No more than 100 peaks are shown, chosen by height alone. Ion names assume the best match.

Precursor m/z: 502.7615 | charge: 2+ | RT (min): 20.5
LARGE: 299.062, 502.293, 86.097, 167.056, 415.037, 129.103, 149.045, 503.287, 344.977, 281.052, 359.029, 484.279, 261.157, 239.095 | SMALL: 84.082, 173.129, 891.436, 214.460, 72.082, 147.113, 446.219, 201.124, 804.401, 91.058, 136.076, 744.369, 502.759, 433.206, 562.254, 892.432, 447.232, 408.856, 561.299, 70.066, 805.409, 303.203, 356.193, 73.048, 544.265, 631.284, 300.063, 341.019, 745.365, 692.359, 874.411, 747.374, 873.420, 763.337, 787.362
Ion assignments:
- 84.082: imm K-17
- 86.097: imm L/I
- 129.103: y(1)-18
- 147.113: y(1)
- 173.129: a(2)
- 201.124: b(2)
- 261.157: y(2)
- 433.206: y(4)
- 446.219: y(8)^2
- 502.759: prec^2
- 561.299: y(5)
- 744.369: b(7)
- 745.365: b(7) 13C
- 747.374: y(6)
- 804.401: y(7)
- 805.409: y(7) 13C
- 873.420: y(8)-18
- 874.411: y(8)-17
- 891.436: y(8)
- 892.432: y(8) 13C
Proposed sequence: ISGWKGDNK (0.99)
Mods: none; Theoretical neutral mass: 1003.5087 Da; Error: -0.2 ppm; Intensity explained: 32%; Cleavages seen: 7 of 8; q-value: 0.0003; Protein: Uncharacterized protein (PF3D7_0813400, C0H4U5); Protein positions: 392-400; Order taken from the database: G6-D7

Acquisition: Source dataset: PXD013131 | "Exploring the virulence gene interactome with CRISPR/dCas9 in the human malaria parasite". The material is from Plasmodium falciparum 3D7. The sample: strain: 3D7. The proteins were cleaved with trypsin. MS2 spectra: HCD, acquired on Q Exactive HF-X.